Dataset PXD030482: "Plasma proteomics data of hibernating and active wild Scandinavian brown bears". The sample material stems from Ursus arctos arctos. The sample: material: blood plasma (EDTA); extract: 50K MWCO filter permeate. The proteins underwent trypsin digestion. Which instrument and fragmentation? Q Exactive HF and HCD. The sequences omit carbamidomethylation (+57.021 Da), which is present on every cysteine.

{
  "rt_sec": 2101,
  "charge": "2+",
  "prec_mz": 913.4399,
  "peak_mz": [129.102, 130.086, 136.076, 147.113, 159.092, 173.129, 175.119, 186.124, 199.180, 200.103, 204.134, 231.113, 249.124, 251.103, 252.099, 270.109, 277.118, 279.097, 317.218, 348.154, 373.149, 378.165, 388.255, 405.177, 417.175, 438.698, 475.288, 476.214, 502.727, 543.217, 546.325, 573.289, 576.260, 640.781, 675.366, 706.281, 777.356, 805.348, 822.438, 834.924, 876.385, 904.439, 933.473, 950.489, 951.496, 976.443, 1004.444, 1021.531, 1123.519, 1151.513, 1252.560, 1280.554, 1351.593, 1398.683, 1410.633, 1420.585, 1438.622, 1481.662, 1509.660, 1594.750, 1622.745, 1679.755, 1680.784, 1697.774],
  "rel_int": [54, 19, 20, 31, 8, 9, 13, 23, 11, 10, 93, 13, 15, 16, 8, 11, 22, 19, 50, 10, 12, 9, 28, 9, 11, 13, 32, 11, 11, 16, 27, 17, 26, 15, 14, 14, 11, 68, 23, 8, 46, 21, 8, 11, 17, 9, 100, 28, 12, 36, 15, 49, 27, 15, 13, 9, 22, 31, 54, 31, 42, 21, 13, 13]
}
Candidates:
1. [Formyl]-EGGRDYVAQFEASALGK (confidence 0.70)
Measured neutral mass: 1824.865 Da
Peak annotations:
129.102	y1-H2O
130.086	y1-NH3
136.076	immonium Y
147.113	y1
186.124	y2-H2O
200.103	int AQ
204.134	y2
249.124	int FE-CO
251.103	int DY-CO
277.118	int FE
279.097	int DY
317.218	y3
348.154	int FEA
378.165	int DYV
388.255	y4
405.177	int QFE
438.698	b8++
475.288	y5
476.214	int AQFE
502.727	b9++
543.217	b5
546.325	y6
576.260	b10++
640.781	b11++
675.366	y7
706.281	b6
777.356	a7
805.348	b7
822.438	y8
834.924	y16++
876.385	b8
904.439	parent-H2O++
933.473	y9-NH3
950.489	y9
976.443	a9
1004.444	b9
1021.531	y10
1123.519	a10
1151.513	b10
1252.560	a11
1280.554	b11
1351.593	b12
1398.683	y13
1410.633	a13
1438.622	b13
1481.662	a14
1509.660	b14
1594.750	a15
1622.745	b15
1679.755	b16